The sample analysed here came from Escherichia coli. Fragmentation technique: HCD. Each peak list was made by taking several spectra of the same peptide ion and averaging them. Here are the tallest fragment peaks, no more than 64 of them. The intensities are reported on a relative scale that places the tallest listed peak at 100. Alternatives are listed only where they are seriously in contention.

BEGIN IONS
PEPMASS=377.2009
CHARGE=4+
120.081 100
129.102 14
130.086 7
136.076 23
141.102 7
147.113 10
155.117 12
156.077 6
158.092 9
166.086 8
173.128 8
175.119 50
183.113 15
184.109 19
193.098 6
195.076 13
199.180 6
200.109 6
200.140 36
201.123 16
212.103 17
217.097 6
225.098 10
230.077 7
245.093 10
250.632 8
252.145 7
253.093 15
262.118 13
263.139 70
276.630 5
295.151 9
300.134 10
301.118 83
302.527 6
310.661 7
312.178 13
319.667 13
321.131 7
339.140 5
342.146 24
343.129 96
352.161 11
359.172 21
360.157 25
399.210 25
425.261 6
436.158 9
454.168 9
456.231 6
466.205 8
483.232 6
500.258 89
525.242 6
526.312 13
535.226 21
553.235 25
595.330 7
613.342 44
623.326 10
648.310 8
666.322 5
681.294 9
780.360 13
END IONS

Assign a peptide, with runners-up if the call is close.
VDHGGSINILTSHR
Est. probability: 99%

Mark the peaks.
500.258 y4 | 175.119 y1 | 613.342 y5 | 553.235 b6 | 399.210 y3 | 535.226 b6-H2O | 780.360 b8 | 312.178 y2 | 352.161 b3 | 158.092 y1-NH3 | 295.151 y2-NH3 | 648.310 b7-H2O | 466.205 b5 | 250.632 y4(2+) | 595.330 y5-H2O | 525.242 a6 | 483.232 y4-NH3 | 200.109 y3(2+) | 666.322 b7 | 339.140 int. HGGS

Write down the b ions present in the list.
b3, b5, b6, b7 and b8.